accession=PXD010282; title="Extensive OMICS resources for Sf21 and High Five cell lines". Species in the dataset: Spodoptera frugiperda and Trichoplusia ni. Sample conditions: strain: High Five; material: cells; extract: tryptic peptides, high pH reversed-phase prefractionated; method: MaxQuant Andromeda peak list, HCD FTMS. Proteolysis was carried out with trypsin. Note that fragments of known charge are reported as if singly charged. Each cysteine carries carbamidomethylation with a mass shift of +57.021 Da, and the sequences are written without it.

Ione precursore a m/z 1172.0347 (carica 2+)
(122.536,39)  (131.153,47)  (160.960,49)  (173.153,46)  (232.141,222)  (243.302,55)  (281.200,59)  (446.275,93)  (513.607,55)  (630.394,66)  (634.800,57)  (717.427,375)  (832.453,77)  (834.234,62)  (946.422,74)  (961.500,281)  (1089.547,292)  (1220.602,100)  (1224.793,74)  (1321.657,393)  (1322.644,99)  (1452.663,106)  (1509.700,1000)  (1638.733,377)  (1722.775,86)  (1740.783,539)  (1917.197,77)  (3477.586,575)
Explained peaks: 232.141 = y2, 446.275 = y4, 630.394 = y6, 717.427 = y7, 832.453 = y8, 961.500 = y9, 1089.547 = y10, 1220.602 = y11, 1321.657 = y12, 1452.663 = y13, 1509.700 = y14, 1638.733 = y15, 1722.775 = y16-NH3
Rank 1: MSQSGITEGMTMQEDSLATIGR
P(correct): 99%
Modifications: none
Molecular formula: C93H159N27O37S3
Calculated monoisotopic mass: 2342.0552 Da
Share of listed intensity explained: 65%
Bonds covered: 12 of 21
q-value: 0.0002
Protein match: Condensin complex subunit 3 (LOC113502750, A0A7E5WHQ5)
Location: 911-932
Measured neutral mass: 2342.055 Da
Residues the ladder does not order: M1-T7, L17-A18, T19-I20, G21-R22